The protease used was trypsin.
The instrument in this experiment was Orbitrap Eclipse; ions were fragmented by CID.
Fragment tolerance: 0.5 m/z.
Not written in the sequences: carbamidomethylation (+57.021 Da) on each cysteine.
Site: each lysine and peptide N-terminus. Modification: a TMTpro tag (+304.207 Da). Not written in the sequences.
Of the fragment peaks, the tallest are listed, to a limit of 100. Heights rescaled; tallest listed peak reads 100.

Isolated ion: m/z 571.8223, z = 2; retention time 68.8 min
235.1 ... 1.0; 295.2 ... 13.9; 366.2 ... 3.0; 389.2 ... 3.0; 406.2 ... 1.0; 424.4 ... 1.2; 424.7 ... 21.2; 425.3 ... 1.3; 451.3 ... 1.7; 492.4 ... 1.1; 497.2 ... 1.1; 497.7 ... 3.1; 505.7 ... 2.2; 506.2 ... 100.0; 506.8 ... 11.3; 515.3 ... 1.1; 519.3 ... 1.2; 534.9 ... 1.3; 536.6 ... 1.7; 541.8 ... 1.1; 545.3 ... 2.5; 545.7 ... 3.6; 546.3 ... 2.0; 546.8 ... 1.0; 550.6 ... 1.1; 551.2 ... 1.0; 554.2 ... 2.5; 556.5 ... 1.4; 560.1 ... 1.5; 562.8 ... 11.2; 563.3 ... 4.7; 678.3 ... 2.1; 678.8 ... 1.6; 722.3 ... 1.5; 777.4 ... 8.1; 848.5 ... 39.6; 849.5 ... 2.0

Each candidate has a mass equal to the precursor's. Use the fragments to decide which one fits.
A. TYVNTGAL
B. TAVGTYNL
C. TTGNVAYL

C.

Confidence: 0.99
Interpreted peaks: 295.2 (y2); 366.2 (y3); 562.8 (p-H2O++); 678.3 (b4); 777.4 (b5); 848.5 (b6); 849.5 (b6 isotope)